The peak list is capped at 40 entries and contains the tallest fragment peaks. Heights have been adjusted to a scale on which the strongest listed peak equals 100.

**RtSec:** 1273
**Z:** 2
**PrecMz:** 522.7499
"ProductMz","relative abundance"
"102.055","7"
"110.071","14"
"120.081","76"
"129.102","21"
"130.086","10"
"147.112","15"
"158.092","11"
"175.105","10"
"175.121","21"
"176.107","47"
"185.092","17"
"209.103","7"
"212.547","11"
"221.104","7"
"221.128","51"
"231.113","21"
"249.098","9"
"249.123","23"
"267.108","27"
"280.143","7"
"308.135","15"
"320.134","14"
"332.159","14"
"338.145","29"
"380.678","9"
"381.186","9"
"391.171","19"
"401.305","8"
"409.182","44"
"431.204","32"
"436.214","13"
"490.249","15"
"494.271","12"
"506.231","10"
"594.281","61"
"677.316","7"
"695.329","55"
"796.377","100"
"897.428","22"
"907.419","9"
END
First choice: FTTTASSSSR
Certainty: 0.99
Lower-ranked matches: none
Calculated monoisotopic mass: 1043.4884 Da | Intensity explained: 52% | Protein's organism: Mus musculus
Assignments: 175.121 (y1), 436.214 (y4), 594.281 (y6), 695.329 (y7), 796.377 (y8), 897.428 (y9), 249.123 (b2), 158.092 (y1-NH3), 677.316 (y7-H2O), 231.113 (b2-H2O), 332.159 (b3-H2O), 221.128 (a2), 120.081 (imm F)

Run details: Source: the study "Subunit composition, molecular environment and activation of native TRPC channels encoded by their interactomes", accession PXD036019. Organisms in this study: Mus musculus and Rattus norvegicus. Recorded for this sample: material: brain plasma membrane-enriched fraction; genotype: TRPC1 knockout; treatment: affinity purification with anti-TRPC1 antibodies (1A+1B); extract: solubilised in ComplexioLyte CL-91. Protease: trypsin.